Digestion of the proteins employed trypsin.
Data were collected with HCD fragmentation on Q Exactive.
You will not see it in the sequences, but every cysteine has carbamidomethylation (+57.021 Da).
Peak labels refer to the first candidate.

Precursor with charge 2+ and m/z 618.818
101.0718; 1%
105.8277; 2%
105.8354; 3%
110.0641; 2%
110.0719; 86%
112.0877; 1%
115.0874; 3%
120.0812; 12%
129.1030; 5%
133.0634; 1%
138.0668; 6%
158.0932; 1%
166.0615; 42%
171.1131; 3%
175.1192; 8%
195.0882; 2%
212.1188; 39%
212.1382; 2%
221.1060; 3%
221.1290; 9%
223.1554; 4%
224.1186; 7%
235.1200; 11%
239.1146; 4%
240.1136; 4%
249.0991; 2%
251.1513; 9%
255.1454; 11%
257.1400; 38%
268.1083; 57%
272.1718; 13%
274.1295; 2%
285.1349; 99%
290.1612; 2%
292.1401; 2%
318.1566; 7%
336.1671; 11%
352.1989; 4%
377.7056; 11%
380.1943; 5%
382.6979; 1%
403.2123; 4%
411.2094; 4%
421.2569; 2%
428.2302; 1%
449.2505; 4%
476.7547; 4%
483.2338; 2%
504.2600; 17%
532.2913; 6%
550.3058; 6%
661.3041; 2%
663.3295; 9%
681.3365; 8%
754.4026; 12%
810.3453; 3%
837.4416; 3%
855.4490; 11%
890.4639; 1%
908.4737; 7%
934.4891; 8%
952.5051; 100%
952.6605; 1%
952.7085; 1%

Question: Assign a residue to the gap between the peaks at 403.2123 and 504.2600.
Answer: Observed difference: 101.0477. Matching residue: threonine (T). Residue mass: 101.0477.

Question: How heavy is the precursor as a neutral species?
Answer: 1235.621 Da, the result of (m/z minus 1.00728) times 2.

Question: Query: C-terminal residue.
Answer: R (arginine).

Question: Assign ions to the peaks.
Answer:
m/z 110.0719: immonium H
m/z 112.0877: immonium R-17
m/z 120.0812: immonium F
m/z 158.0932: y1-17
m/z 175.1192: y1
m/z 223.1554: internal-HL-28
m/z 235.1200: internal-HP
m/z 239.1146: internal-TH
m/z 251.1513: internal-HL
m/z 255.1454: y2-17
m/z 257.1400: a2
m/z 272.1718: y2
m/z 285.1349: b2
m/z 318.1566: internal-HPT-18
m/z 336.1671: internal-HPT
m/z 352.1989: internal-THL
m/z 377.7056: y6^2+
m/z 403.2123: y3
m/z 428.2302: y7^2+
m/z 449.2505: internal-PTHL
m/z 476.7547: y8^2+
m/z 483.2338: b4
m/z 504.2600: y4
m/z 681.3365: internal-PTHLTM
m/z 754.4026: y6
m/z 837.4416: y7-18
m/z 855.4490: y7
m/z 934.4891: y8-18
m/z 952.5051: y8

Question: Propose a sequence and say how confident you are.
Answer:
* FHPTHLTMPR, 99%

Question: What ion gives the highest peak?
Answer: m/z 952.5051, ion y8, the last 8 residues (PTHLTMPR), charge 1+.

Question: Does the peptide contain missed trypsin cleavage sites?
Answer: Missed sites: 0.